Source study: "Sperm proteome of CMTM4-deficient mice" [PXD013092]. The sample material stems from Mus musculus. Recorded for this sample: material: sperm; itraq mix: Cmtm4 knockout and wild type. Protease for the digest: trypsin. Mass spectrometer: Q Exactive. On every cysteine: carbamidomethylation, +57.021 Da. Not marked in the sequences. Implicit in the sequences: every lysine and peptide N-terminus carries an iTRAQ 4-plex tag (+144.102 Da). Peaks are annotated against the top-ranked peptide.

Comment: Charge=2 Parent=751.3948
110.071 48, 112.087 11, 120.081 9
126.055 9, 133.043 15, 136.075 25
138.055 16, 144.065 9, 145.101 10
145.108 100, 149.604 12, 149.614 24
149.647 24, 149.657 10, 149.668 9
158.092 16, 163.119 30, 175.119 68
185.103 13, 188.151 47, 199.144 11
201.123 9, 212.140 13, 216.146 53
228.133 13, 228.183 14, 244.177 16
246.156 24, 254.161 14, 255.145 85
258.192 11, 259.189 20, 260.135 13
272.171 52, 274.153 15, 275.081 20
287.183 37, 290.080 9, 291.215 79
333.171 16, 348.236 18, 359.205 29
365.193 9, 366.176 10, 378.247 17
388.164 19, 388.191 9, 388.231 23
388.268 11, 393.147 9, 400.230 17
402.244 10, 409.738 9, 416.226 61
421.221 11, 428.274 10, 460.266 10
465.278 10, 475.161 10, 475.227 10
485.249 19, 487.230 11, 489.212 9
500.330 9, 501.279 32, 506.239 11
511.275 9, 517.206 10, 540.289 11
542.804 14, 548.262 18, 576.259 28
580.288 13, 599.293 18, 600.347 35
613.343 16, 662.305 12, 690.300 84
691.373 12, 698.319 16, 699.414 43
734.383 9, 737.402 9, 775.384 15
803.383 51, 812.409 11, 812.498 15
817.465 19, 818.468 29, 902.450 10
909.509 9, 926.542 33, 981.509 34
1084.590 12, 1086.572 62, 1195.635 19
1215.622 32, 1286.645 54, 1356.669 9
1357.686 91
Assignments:
112.087 → imm. R-17
133.043 → imm. C(cam)
145.108 → cleaved tag
158.092 → y1-17
175.119 → y1
188.151 → a1
199.144 → internal VV
201.123 → internal VT
216.146 → b1
228.133 → internal NI
254.161 → y2-18
255.145 → y2-17
259.189 → a2
272.171 → y2
275.081 → internal CN
287.183 → b2
290.080 → internal EC
388.164 → internal CNI
388.231 → a3
400.230 → y3
416.226 → b3
475.161 → internal AECN
487.230 → internal CNIV
501.279 → y4
517.206 → internal ECNI
548.262 → a4
576.259 → b4
600.347 → y5
662.305 → a5
690.300 → b5
699.414 → y6
775.384 → a6
803.383 → b6
812.498 → y7
902.450 → b7
909.509 → y8-17
926.542 → y8
1086.572 → y9
1215.622 → y10
1286.645 → y11
Best candidate: AAECNIVVTQPR, probability 99%
Modifications: only the fixed ones; Chemical formula: C60[13C]3H108N19[15N]O20S; Calculated monoisotopic mass: 1500.7840 Da; Mass error: -6.0 ppm; Intensity explained: 55%; Bonds covered: 11 of 11; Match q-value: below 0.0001; Protein match: ATP-dependent RNA helicase A (Dhx9, O70133); Residues the ladder does not order: none